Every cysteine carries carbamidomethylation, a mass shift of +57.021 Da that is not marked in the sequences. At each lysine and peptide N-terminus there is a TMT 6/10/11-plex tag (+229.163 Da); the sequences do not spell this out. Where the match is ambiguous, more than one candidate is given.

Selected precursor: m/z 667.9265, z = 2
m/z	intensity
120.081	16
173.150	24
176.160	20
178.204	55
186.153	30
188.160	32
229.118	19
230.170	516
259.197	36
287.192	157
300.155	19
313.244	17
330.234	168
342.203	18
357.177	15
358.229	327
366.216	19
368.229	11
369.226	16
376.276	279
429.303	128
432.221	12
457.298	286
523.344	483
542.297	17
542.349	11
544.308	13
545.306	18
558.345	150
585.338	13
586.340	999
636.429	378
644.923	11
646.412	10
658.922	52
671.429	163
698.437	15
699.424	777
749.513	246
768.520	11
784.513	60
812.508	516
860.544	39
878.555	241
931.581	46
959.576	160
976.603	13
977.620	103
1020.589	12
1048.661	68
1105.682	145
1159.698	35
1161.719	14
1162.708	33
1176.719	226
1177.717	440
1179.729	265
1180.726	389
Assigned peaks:
y1+ +K: 376.276
y2+ +F: 523.344
y3+ +I: 636.429
y4+ +I: 749.513
y5+ +E: 878.555
y6+ +V: 977.620
y7+ +A: 1048.661
b1+ +G: 287.192
b2+ +A: 358.229
b3+ +V: 457.298
b4+ +E: 586.340
b5+ +I: 699.424
b6+ +I: 812.508
b7+ +F: 959.576
y5-H2O+: 860.544
a1+: 259.197
a2+: 330.234
a3+: 429.303
a4+: 558.345
a5+: 671.429
a6+: 784.513
a7+: 931.581
p-H2O++: 658.922
internal VE: 229.118
internal AVE: 300.155
internal VEI: 342.203
imm(F): 120.081
cleaved tag: 230.170
Sequence: GAVEIIFK (99%)
Elemental formula: C58[13C]8H109N11[15N]2O15; Theoretical neutral mass: 1333.8375 Da; Precursor error: +0.7 ppm; Bonds covered: 7 of 7; From protein: Propionyl-CoA carboxylase beta chain, mitochondrial (Pccb, Q99MN9); Protein positions: 469-476; Organism: Mus musculus

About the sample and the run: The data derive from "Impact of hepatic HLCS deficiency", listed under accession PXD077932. The sample was sourced from Mus musculus. Recorded for this sample: run type: fraction series; material: liver; genotype: Hlcs floxed; time: 24 h fasted; tmt mix: eGFP-injected control and iCre-injected Hlcs liver knockout; fraction: 11. Protease for the digest: trypsin. Fragmentation by HCD; spectra measured on Orbitrap Fusion Lumos.